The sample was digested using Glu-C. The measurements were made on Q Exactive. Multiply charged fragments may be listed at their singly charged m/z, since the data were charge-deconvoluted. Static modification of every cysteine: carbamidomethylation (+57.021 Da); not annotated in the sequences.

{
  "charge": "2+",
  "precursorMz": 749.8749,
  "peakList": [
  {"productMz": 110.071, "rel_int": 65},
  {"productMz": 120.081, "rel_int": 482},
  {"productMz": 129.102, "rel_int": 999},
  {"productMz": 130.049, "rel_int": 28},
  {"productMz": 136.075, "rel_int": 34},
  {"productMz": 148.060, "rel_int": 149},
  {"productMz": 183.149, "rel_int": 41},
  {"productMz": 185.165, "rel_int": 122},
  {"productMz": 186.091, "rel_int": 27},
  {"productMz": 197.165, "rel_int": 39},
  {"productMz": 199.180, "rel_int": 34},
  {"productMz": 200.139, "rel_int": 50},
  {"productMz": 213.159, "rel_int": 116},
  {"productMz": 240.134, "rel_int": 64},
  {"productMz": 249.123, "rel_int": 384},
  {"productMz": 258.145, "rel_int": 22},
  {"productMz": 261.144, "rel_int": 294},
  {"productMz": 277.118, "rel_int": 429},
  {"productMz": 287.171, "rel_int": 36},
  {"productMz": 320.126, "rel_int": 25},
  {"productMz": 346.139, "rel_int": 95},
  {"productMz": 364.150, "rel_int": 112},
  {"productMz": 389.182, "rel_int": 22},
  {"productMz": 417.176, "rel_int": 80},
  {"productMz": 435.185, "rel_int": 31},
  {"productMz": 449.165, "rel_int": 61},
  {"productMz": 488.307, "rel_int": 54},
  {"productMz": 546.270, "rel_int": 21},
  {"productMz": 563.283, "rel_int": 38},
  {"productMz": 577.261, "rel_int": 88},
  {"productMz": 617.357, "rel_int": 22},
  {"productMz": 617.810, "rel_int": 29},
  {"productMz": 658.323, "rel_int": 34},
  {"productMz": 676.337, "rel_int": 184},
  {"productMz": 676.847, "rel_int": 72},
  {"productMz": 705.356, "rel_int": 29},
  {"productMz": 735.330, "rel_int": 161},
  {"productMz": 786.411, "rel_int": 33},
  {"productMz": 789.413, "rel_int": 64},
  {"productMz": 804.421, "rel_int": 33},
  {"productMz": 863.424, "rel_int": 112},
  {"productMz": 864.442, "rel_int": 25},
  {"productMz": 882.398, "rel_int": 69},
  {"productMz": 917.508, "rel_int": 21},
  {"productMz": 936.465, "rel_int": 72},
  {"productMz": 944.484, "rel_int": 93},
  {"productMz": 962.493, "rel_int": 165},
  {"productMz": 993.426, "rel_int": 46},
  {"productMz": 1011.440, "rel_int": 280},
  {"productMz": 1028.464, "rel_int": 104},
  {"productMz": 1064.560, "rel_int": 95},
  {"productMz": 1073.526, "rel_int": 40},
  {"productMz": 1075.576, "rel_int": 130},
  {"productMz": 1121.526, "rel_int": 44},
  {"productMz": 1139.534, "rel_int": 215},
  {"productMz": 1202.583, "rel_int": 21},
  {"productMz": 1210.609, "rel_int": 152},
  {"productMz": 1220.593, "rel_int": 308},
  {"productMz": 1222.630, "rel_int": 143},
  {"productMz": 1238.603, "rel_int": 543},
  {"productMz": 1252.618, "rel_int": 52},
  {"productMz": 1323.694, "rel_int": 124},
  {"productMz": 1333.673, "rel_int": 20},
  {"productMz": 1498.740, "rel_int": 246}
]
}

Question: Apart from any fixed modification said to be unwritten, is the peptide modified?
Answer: The answer is no.

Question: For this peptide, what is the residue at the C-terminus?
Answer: Glutamate, E.

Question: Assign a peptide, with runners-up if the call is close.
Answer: FESAKGDFEKVLE (firm)

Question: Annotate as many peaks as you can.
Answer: 1238.603: b11, 120.081: imm. F, 277.118: b2, 249.123: a2, 1220.593: b11-H2O, 261.144: y2, 1011.440: b9, 1498.740: prec, 1139.534: b10, 735.330: b7, 1210.609: a11, 148.060: y1, 1222.630: y11, 185.165: int VL-CO, 213.159: int VL, 364.150: b3, 346.139: b3-H2O, 1064.560: y9, 417.176: b4-H2O, 936.465: y8, 882.398: b8, 240.134: int EK-H2O, 449.165: int GDFE, 488.307: y4, 200.139: int AK, 993.426: b9-H2O, 1121.526: b10-H2O, 563.283: b5, 287.171: int SAK, 435.185: b4, 130.049: y1-H2O, 320.126: int GDF, 258.145: int EK, 1333.673: b12-H2O

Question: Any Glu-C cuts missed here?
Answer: After E2 and E9; 2 in total.